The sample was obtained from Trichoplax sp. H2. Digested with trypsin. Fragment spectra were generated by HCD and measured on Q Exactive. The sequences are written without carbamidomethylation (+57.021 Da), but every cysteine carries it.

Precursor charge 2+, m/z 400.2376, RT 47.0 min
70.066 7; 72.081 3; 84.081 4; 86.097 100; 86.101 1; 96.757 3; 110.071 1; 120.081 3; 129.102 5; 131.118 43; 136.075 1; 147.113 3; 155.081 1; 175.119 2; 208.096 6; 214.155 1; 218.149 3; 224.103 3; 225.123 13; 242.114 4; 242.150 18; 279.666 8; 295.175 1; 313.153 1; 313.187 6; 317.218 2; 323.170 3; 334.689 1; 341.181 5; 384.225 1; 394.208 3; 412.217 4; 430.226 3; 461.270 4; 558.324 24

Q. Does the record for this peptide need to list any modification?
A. None.

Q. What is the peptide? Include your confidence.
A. LQPGSVAK (prob. 98%)

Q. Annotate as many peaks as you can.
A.
| m/z | ion |
|---|---|
| 70.066 | imm. P |
| 72.081 | imm. V |
| 84.081 | imm. K-17 |
| 86.097 | imm. L/I |
| 129.102 | y(1)-18 |
| 147.113 | y(1) |
| 155.081 | int. PG |
| 214.155 | a(2) |
| 218.149 | y(2) |
| 224.103 | int. PGS-18 |
| 225.123 | b(2)-17 |
| 242.114 | int. PGS |
| 242.150 | b(2) |
| 279.666 | y(6)^2 |
| 317.218 | y(3) |
| 334.689 | y(7)-18^2 |
| 341.181 | int. PGSV |
| 412.217 | int. PGSVA |
| 461.270 | y(5) |
| 558.324 | y(6) |

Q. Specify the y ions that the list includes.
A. y1, y2, y3, y5 and y6.